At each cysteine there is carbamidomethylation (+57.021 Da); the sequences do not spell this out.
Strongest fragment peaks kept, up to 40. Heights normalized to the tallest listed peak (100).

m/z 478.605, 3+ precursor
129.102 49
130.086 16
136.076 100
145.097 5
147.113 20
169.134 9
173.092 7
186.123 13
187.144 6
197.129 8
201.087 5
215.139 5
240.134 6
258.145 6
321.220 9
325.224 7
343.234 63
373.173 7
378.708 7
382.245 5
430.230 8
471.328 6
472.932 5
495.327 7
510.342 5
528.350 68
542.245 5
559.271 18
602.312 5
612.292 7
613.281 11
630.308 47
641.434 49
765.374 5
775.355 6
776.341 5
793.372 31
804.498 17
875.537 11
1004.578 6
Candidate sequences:
#1 KETAEAYLGKPVK, 99%
Modifications: none; Formula: C65H108N16O20; Calculated monoisotopic mass: 1432.7926 Da; Source protein: Import motor subunit, mitochondrial (SSC1, P0CS90); Residues: 152-164; Measured neutral mass: 1432.793 Da
Peak identities: 129.102 is y(1)-H2O, 130.086 is y(1)-NH3, 136.076 is immonium Y, 145.097 is int(TA-CO), 147.113 is y(1), 169.134 is int(PV-CO), 173.092 is int(TA), 186.123 is int(GK), 197.129 is int(PV), 201.087 is int(AE), 240.134 is b(2)-H2O, 258.145 is b(2), 321.220 is y(6)(2+), 325.224 is y(3)-H2O, 343.234 is y(3), 373.173 is int(TAEA), 382.245 is int(GKPV), 430.230 is b(4), 471.328 is y(4), 472.932 is p-NH3(3+), 528.350 is y(5), 542.245 is b(5)-NH3, 559.271 is b(5), 602.312 is a(6), 612.292 is b(6)-H2O, 613.281 is b(6)-NH3, 630.308 is b(6), 641.434 is y(6), 765.374 is a(7), 775.355 is b(7)-H2O, 776.341 is b(7)-NH3, 793.372 is b(7), 804.498 is y(7), 875.537 is y(8), 1004.578 is y(9)

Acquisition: Material from Saccharomyces cerevisiae was analysed. Experimental condition: material: affinity-purified protein complexes from cell lysate; medium: YPD rich medium; time: grown to OD600 1.0; extract: anti-FLAG or IgG bead affinity purification, on-bead trypsin digest. The sample was digested using trypsin. Setup: Q Exactive HF, HCD.